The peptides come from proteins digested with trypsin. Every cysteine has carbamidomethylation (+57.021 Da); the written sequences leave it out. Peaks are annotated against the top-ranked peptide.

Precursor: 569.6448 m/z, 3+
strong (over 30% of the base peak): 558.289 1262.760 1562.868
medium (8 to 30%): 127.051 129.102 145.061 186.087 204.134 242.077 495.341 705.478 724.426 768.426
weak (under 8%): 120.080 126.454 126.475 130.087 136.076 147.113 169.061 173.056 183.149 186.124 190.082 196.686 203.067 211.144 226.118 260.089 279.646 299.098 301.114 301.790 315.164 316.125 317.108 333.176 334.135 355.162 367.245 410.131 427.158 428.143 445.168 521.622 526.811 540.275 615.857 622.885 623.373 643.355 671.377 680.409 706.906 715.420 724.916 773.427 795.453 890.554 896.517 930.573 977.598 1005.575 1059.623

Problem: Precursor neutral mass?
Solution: Using (m/z − 1.00728) × 3, the mass is 1705.913 Da.

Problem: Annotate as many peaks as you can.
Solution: 147.113 (y_1), 204.134 (y_2), 333.176 (y_3), 558.289 (y_5), 279.646 (y_5++), 671.377 (y_6), 768.426 (y_7), 896.517 (y_8), 526.811 (y_9++), 1262.760 (y_11), 724.426 (y_13++), 1562.868 (y_14), 145.061 (b_2), 260.089 (b_3), 317.108 (b_4), 445.168 (b_5), 129.102 (y_1-H2O), 130.087 (y_1-NH3), 186.124 (y_2-H2O), 315.164 (y_3-H2O), 540.275 (y_5-H2O), 622.885 (y_11-H2O++), 623.373 (y_11-NH3++), 715.420 (y_13-H2O++), 773.427 (y_14-NH3++), 127.051 (b_2-H2O), 242.077 (b_3-H2O), 299.098 (b_4-H2O), 427.158 (b_5-H2O), 428.143 (b_5-NH3), 173.056 (int DG), 183.149 (int PI-CO), 186.087 (int GQ), 203.067 (int SD), 211.144 (int PI), 226.118 (int QP), 301.114 (int DGQ), 355.162 (int PQE), 367.245 (int PIR), 495.341 (int PIRK), 705.478 (int PIRKPL)

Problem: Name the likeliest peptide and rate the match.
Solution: GSDGQPIRKPLPQEGK, very strong, 99%

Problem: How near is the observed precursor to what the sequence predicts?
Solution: The calculated m/z is 569.6443, so the error is +0.8 ppm.

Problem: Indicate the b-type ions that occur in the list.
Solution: b2, b3, b4 and b5.

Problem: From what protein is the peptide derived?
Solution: RanBD1 domain-containing protein (SMACR_06564, A0A8S8ZUH4), residues 563 to 578.

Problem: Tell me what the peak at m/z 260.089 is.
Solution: The peak at m/z 260.089 is the ion b_3, which here means the first 3 residues (GSD), charge 1+.